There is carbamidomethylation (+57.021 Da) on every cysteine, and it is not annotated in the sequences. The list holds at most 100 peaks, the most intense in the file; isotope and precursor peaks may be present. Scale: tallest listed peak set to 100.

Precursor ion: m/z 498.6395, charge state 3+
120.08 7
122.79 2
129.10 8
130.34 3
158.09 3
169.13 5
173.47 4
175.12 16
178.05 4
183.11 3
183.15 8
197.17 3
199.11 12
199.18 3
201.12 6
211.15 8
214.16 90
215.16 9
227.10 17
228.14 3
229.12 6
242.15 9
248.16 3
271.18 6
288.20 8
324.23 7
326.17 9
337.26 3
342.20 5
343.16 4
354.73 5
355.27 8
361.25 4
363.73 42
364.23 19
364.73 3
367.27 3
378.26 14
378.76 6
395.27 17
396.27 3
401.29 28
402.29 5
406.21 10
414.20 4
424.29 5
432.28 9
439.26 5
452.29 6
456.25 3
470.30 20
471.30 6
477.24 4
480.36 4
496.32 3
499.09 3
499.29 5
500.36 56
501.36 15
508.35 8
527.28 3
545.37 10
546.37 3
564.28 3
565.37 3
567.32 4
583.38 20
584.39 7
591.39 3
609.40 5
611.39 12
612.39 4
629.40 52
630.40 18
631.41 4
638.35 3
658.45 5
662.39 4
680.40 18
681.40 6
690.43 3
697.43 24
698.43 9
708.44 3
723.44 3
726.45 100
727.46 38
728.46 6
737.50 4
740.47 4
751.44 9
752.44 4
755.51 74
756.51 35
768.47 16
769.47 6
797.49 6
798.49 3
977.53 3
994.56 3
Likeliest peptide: KLIDLNAPEVIIR (confidence 99%)
Molecular formula: C68H120N18O19
Intensity explained: 62%
Protein: DNA-directed RNA polymerase subunit beta' (rpoC, Q1Q127)
Position in protein: 277-289
Residues the ladder does not order: K1-I3
Explained peaks:
158.09  y1-NH3
169.13  b3-H2O 2+
175.12  y1
199.11  int PE-CO
201.12  int ID-CO
227.10  int PE
228.14  int LN
229.12  int ID
271.18  y2-NH3
288.20  y2
326.17  int PEV
337.26  b3-H2O
342.20  int LID
343.16  int DLN
354.73  y6-H2O 2+
355.27  b3
363.73  y6 2+
364.23  y6 2+ 13C
364.73  y6 2+ 13C2
401.29  y3
402.29  y3 13C
414.20  int DLNA
439.26  int PEVI
452.29  b4-H2O
456.25  int IDLN
470.30  b4
471.30  b4 13C
500.36  y4
501.36  y4 13C
565.37  b5-H2O
583.38  b5
584.39  b5 13C
611.39  y5-H2O
612.39  y5-H2O 13C
629.40  y5
630.40  y5 13C
631.41  y5 13C2
680.40  b6-NH3
681.40  b6-NH3 13C
697.43  b6
698.43  b6 13C
708.44  y6-H2O
726.45  y6
727.46  y6 13C
728.46  y6 13C2
740.47  a7
751.44  b7-NH3
752.44  b7-NH3 13C
768.47  b7
769.47  b7 13C
797.49  y7
798.49  y7 13C
977.53  b9-NH3
994.56  b9

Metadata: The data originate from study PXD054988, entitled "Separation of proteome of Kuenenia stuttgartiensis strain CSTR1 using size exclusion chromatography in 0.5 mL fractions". Sample from Candidatus Kuenenia stuttgartensis. The sample: run type: fraction series; strain: CSTR1; material: cell extract; extract: size exclusion fraction F4 (0.5 mL); fraction: F4. Digestion enzyme: trypsin. Setup: Orbitrap Fusion, HCD.